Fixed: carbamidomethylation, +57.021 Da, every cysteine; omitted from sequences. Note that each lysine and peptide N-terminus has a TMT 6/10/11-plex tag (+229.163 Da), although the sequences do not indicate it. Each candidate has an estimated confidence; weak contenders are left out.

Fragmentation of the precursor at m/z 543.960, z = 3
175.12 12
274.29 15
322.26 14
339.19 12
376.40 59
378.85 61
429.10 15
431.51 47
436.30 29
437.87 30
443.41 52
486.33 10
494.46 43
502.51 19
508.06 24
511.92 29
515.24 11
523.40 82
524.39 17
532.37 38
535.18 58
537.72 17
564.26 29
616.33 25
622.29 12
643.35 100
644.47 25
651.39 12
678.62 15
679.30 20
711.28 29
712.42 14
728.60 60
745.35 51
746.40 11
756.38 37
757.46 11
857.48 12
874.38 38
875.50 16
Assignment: DLGQIEENDLVR
How sure: 99%
Alternative assignments: n/a
Mods: only the fixed ones; Calculated mass: 1628.8573 Da; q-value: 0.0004; Protein match: Disco-interacting protein 2 homolog B (DIP2B, Q9P265)
Fragment matches:
175.12 12 y1
274.29 15 y2
322.26 14 ?
339.19 12 ?
376.40 59 ?
378.85 61 b5++
429.10 15 ?
431.51 47 ?
436.30 29 ?
437.87 30 y7++
443.41 52 b6++
486.33 10 ?
494.46 43 y8++
502.51 19 ?
508.06 24 b7++
511.92 29 ?
515.24 11 b3
523.40 82 ?
524.39 17 ?
532.37 38 ?
535.18 58 ?
537.72 17 ?
564.26 29 ?
616.33 25 y5
622.29 12 b9++
643.35 100 b4 or y11++
644.47 25 ?
651.39 12 ?
678.62 15 ?
679.30 20 b10++
711.28 29 ?
712.42 14 ?
728.60 60 b11++
745.35 51 y6
746.40 11 y6 isotope
756.38 37 b5
757.46 11 b5 isotope
857.48 12 ?
874.38 38 y7
875.50 16 y7 isotope

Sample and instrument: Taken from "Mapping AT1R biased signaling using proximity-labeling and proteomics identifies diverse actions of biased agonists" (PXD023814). The sample was prepared from Homo sapiens. The study maps proteins near the angiotensin II type 1 receptor (AT1R) after stimulation with six ligands of different bias (full agonist, partial agonist, G protein-biased and beta-arrestin-biased agonists) at 90 s, 10 min and 60 min, using APEX peroxidase proximity labeling in receptor-overexpressing cells. Biotinylated proteins were enriched and quantified by multiplexed TMT proteomics, with four independent experiments per time point. Doxycycline-induced AT1R-APEX cells, biotin-phenol/H2O2 labeling, TCA precipitation, streptavidin enrichment, LysC/trypsin on-bead digestion, SL-TMT labeling and pooling, Sep-Pak C18; Orbitrap Fusion / Fusion Lumos LC-MS/MS. Conditions of this sample: material: cells (streptavidin-enriched proximity-labeled proteins); genotype: doxycycline-inducible AT1R-APEX overexpression; extract: biotin-streptavidin enrichment; method: TMT multiplexed labeling, Orbitrap. Digested with trypsin. Fragmentation was carried out by CID. MS2 resolution: low (0.5 m/z tolerance).